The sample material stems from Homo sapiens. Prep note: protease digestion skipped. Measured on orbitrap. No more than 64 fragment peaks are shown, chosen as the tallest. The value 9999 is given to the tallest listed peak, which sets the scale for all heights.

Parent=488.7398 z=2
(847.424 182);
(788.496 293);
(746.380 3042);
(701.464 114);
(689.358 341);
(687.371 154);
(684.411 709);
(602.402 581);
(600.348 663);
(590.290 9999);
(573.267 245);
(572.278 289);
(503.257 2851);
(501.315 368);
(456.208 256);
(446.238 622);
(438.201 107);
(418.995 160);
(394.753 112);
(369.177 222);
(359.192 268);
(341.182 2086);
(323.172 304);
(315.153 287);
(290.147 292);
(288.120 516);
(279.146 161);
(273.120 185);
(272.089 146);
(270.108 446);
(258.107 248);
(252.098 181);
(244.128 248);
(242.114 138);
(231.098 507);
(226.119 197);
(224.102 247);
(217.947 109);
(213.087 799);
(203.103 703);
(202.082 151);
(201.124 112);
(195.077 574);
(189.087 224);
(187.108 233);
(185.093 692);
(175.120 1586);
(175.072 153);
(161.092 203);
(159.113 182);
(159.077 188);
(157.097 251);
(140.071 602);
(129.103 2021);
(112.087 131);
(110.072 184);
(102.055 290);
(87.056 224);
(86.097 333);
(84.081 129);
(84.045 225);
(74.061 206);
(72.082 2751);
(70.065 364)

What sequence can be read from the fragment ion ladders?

The precursor ion at m/z 488.7398 carries charge 2+, so its neutral mass is 975.465 Da.

y ions, from the C-terminus, starting at water plus a proton (19.018):
y1 175.120: +156.102 = R
y2 290.147: +115.027 = D
y ion 446.238: +156.091 = possibly R, or G + V (order not shown)
y ion 503.257: +57.019 = G
y ion 590.290: +87.033 = S
y ion 689.358: +99.068 = V
y ion 746.380: +57.022 = G
y ion 847.424: +101.044 = T
MH+ - last y ion: 129.05 = E

b ions read from the N-terminal end; the starting point is a proton (1.007):
b2 231.098: +230.091 = possibly E + T, or M + V (order not shown)
b3 288.120: +57.022 = G

From these steps alone: ETGVSG(156.091 Da)DR.

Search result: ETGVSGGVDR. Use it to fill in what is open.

156.091: GV, 156.090 by calculation
Whole peptide: calculated 975.462 Da, measured 975.465.

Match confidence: almost certain, 99%
Peak annotations: y6+ 590.290, y8+ 746.380, y5+ 503.257, imm V 72.082, internal GV-CO 129.103, y1+ 175.120, b2-H2O+ 213.087, a2+ 203.103, y4+ 446.238, b3+ 288.120, b2+ 231.098, b3-H2O+ 270.108, y7+ 689.358, y2+ 290.147, a1+ 102.055, y6-H2O+ 572.278, b5-H2O+ 456.208, internal GV 157.097, internal GVS 244.128, y6-NH3+ 573.267, internal VS 187.108, imm E-H2O 84.045, b4-H2O+ 369.177, imm T 74.061, internal GVS-H2O 226.119, internal TG 159.077, y2-NH3+ 273.120, y9+ 847.424, internal VS-CO 159.113, internal SGG 202.082, imm R-NH3 112.087